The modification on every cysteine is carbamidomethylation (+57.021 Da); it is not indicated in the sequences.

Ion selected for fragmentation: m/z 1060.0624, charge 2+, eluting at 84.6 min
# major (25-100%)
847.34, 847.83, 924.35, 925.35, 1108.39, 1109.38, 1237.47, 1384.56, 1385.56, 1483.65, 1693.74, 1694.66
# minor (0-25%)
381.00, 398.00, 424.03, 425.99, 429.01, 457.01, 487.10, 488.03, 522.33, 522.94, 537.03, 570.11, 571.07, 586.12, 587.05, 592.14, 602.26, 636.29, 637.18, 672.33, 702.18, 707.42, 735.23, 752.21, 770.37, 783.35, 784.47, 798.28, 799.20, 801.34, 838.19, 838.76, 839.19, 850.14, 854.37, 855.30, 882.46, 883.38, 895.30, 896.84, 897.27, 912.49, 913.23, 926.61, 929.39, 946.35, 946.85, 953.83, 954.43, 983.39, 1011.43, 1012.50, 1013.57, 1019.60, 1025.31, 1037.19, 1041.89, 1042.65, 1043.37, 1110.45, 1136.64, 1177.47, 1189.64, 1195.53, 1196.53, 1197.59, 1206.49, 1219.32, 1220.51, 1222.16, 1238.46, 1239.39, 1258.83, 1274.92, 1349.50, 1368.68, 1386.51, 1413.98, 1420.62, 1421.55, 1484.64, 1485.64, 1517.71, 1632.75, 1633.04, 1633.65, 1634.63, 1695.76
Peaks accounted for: y4 (487.10) | y5 (602.26) | y8 (924.35) | y10 (1108.39) | y11 (1237.47) | y12 (1384.56) | y13 (1483.65) | y15 (1693.74) | y15^2 (847.34) | y16^2 (896.84) | y18^2 (954.43) | b7 (636.29) | b9 (882.46) | b12 (1195.53) | b15 (1517.71) | b16 (1632.75) | b12-18 (1177.47) | a8 (707.42) | a9 (854.37) | b10 or y9 (1011.43) | y4 isotope (488.03) | b9 isotope (883.38) | y8 isotope (925.35) | y10 isotope (1109.38) | y11 isotope (1238.46) | y12 isotope (1385.56) | y13 isotope (1484.64) | y15 isotope (1694.66)
Candidate: LVGGVPIVFEPSPPQDPTNR, 99%
Modified residues: none | Elemental formula: C96H151N25O29 | Error: -0.3 ppm | Matched intensity: 61% | Cleavages seen: 10 of 19 | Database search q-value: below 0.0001

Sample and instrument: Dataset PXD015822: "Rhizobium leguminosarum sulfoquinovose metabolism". In terms of species, the sample is from Rhizobium cf. leguminosarum. Sample details: material: whole cell lysate; treatment: sulfoquinovose. The peptides come from proteins digested with trypsin. Acquired on LTQ Orbitrap Elite with CID. MS2 resolution: low (0.5 m/z tolerance).